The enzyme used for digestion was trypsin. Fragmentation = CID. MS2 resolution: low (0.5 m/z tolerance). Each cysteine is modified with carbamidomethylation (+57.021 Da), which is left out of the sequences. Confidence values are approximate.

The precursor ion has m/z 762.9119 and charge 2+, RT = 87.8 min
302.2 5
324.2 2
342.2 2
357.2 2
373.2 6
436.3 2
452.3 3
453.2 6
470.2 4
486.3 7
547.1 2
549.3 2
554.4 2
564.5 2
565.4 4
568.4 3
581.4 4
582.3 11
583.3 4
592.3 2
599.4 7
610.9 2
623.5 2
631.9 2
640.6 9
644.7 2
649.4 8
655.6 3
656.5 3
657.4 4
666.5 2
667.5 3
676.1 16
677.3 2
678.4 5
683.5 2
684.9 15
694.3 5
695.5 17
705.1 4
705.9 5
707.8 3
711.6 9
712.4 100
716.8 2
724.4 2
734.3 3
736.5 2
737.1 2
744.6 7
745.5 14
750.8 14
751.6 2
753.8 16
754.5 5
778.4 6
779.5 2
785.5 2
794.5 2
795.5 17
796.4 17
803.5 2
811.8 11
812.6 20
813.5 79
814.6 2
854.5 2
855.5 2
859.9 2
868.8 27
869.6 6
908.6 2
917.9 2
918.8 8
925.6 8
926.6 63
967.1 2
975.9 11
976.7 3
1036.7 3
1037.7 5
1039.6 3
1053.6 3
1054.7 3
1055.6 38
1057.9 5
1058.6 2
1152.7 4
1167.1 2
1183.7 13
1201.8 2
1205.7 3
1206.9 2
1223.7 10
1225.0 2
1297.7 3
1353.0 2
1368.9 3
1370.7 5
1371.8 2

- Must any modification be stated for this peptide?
  Yes. On the peptide: a heavy SILAC label on K14.

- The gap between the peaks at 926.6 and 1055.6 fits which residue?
  gap=129.0; residue=glutamate (E); residue mass=129.0

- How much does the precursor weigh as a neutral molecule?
  It is 1523.809 Da, since (m/z − 1.00728) × 2 gives that value.

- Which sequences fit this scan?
  1) GVANQELTPELAFK(+8.01) (confident)

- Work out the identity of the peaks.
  {"302.2": "y2", "324.2": "b4-H2O", "342.2": "b4", "373.2": "y3", "452.3": "b5-H2O", "453.2": "b5-NH3", "470.2": "b5", "486.3": "y4", "581.4": "b6-H2O", "582.3": "b6-NH3", "583.3": "b6-NH3+i", "599.4": "b6", "640.6": "y11-H2O²⁺", "676.1": "y12-H2O²⁺", "684.9": "y12²⁺", "695.5": "b7-NH3 or y6-NH3", "712.4": "y6 or b7", "753.8": "precursor-H2O²⁺", "795.5": "b8-H2O or y7-H2O", "813.5": "y7", "814.6": "y7+i", "908.6": "y8-H2O", "926.6": "y8", "1037.7": "y9-H2O", "1039.6": "b10", "1055.6": "y9", "1152.7": "b11", "1183.7": "y10", "1205.7": "b12-H2O", "1206.9": "b12-H2O+i", "1223.7": "b12", "1297.7": "y11", "1368.9": "y12"}

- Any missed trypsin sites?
  Zero missed sites.

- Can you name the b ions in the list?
  b4, b5, b6, b10, b11 and b12.